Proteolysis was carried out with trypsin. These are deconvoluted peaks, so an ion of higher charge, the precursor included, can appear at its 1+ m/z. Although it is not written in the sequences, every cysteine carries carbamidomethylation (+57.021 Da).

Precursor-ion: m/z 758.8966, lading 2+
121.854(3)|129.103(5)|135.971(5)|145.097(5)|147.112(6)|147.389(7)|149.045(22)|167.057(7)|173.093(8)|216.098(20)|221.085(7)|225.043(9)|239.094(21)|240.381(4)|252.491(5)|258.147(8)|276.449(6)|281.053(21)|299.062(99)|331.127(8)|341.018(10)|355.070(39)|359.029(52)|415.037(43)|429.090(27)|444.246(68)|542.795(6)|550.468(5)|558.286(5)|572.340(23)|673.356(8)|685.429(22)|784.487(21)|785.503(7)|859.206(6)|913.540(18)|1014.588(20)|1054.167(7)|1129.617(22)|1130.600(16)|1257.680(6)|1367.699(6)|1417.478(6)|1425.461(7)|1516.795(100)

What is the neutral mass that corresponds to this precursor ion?
The calculation (m/z − 1.00728) × 2 returns 1515.779 Da.

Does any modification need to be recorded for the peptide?
No reportable modification.

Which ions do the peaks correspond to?
147.112 y1 +K | 444.246 y4 +PAE | 572.340 y5 +K | 685.429 y6 +L | 784.487 y7 +V | 913.540 y8 +E | 1014.588 y9 +T | 1129.617 y10 +D | 1257.680 y11 +Q | 173.093 b2 +AT | 129.103 y1-H2O | 258.147 y2-H2O | 145.097 a2 | 1516.795 precursor | 331.127 internal-SQD

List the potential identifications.
1. ATSQDTEVLKPAEK | 0.99

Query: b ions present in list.
b2.